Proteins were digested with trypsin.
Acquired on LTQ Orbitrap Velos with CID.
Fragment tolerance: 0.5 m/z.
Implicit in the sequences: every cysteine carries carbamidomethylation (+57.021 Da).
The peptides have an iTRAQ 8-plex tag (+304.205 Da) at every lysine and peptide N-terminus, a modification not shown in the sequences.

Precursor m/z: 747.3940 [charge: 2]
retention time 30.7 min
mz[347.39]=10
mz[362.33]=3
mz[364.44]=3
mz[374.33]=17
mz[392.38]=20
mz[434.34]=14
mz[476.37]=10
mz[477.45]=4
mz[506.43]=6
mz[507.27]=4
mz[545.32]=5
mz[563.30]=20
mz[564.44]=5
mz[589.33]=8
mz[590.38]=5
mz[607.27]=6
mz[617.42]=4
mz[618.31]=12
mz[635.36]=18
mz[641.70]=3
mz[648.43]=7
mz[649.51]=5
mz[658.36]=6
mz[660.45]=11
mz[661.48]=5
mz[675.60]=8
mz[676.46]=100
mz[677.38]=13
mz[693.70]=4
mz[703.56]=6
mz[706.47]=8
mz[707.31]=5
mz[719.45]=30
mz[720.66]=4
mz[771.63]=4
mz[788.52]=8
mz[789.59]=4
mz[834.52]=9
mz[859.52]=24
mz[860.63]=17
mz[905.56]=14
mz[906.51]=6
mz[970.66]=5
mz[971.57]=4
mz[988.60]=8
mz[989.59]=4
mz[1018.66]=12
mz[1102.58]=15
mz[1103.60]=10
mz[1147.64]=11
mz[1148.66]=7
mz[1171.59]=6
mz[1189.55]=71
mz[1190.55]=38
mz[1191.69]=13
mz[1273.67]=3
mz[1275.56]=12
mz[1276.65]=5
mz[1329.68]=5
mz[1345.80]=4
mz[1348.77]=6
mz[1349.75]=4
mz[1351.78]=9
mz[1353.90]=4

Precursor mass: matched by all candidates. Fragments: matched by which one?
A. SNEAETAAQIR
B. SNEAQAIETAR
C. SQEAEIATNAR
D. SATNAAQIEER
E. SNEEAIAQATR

Answer: B, SNEAQAIETAR.

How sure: very high
Fragment ions: 347.39 is y3+ +TAR, 476.37 is y4+ +E, 589.33 is y5+ +I, 660.45 is y6+ +A, 788.52 is y7+ +Q, 859.52 is y8+ +A, 988.60 is y9+ +E, 1102.58 is y10+ +N, 392.38 is b1+ +S, 506.43 is b2+ +N, 635.36 is b3+ +E, 706.47 is b4+ +A, 834.52 is b5+ +Q, 905.56 is b6+ +A, 1018.66 is b7+ +I, 1147.64 is b8+ +E, 970.66 is y9-H2O+, 617.42 is b3-H2O+, 618.31 is b3-NH3+, 364.44 is a1+, 477.45 is y4+ 13C, 661.48 is y6+ 13C, 789.59 is y7+ 13C, 906.51 is b6+ 13C, 989.59 is y9+ 13C, 1103.60 is y10+ 13C, 1148.66 is b8+ 13C